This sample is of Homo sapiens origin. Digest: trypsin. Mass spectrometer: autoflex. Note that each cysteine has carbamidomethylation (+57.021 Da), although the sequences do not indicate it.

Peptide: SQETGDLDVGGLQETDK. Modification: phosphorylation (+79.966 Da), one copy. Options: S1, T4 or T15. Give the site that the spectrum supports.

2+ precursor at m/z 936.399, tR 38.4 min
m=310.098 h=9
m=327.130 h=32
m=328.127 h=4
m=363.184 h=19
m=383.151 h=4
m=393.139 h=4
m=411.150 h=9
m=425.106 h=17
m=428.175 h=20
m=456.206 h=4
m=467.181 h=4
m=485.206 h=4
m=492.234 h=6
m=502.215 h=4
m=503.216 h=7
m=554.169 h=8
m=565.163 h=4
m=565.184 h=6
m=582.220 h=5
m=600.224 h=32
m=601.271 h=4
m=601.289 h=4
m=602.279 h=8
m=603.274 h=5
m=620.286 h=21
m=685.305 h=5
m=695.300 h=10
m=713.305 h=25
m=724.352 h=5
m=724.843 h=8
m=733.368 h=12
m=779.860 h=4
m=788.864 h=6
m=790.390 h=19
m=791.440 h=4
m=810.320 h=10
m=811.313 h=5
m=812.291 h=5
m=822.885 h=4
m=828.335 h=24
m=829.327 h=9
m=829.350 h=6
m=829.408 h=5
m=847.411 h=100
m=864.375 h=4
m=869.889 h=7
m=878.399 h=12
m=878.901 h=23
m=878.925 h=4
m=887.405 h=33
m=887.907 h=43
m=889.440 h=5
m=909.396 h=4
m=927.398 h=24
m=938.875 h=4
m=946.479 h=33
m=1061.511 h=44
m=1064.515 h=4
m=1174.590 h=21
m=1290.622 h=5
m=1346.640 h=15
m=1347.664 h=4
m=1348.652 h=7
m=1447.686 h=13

The evidence from b3 at 425.106, y15^2+ at 788.864 and y14 at 1447.686 fits S1 and not T4. The ions y8 at 847.411, y9 at 946.479 and y10 at 1061.511 fit S1 and not T15. With the modification at S1, the peptide reads S[Phospho]QETGDLDVGGLQETDK.

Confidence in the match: high
Identified fragments:
y3 +TDK: 363.184
y5 +QE: 620.286
y6 +L: 733.368
y7 +G: 790.390
y8 +G: 847.411
y9 +V: 946.479
y10 +D: 1061.511
y11 +L: 1174.590
y13 +GD: 1346.640
y14 +T: 1447.686
y14^2+: 724.352
y15^2+ +E: 788.864
b3 +S[Phospho]QE: 425.106
y5-H2O: 602.279
y8-H2O: 829.408
y15-H2O^2+: 779.860
b3-H3PO4: 327.130
b4-H3PO4: 428.175
b5-H2O: 565.163
b6-H3PO4: 600.224
b7-H3PO4: 713.305
b8-H3PO4: 828.335
precursor-H3PO4^2+: 887.405
precursor-H2O^2+: 927.398
precursor-H3PO4^2+ 13C: 887.907